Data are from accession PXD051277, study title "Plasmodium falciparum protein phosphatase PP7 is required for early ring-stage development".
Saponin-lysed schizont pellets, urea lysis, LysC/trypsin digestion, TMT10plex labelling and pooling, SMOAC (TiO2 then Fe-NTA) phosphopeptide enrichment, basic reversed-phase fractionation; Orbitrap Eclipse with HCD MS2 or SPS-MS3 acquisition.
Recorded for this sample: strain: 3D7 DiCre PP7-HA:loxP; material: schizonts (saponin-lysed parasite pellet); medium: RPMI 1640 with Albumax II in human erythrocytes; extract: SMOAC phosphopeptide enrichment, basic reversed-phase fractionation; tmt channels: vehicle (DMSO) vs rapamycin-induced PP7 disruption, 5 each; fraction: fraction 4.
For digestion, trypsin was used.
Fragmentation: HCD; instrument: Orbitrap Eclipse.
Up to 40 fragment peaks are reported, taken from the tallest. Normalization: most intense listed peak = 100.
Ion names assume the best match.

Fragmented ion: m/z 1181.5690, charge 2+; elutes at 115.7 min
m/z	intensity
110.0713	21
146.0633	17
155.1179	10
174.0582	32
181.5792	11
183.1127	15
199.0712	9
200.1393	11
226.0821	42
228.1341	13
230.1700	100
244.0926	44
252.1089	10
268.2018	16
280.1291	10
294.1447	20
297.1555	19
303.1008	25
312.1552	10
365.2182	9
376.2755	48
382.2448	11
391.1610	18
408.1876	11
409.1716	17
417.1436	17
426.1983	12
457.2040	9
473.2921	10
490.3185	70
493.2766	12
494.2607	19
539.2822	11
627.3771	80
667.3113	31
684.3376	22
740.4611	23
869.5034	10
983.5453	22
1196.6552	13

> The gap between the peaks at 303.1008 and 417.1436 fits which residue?
The difference is 114.0428, which corresponds to asparagine (N), residue mass 114.0429.

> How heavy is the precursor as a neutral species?
First m/z − 1.00728, then × 2: 2361.123 Da.

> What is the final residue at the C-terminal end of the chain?
Lysine (K)

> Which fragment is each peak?
376.2755 [y1], 490.3185 [y2], 627.3771 [y3], 740.4611 [y4], 869.5034 [y5], 983.5453 [y6], 1196.6552 [y8], 174.0582 [b1], 303.1008 [b2], 417.1436 [b3], 473.2921 [y2-NH3], 146.0633 [a1], 200.1393 [int NI-CO], 226.0821 [int EN-H2O], 228.1341 [int NI], 244.0926 [int EN], 252.1089 [int HN], 457.2040 [int NVNE], 110.0713 [immonium H], 230.1700 [cleaved tag]

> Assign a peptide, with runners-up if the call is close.
(+42.01)-MENIS(+79.97)IENINVNEIHNK(+229.16)
P(correct): 99%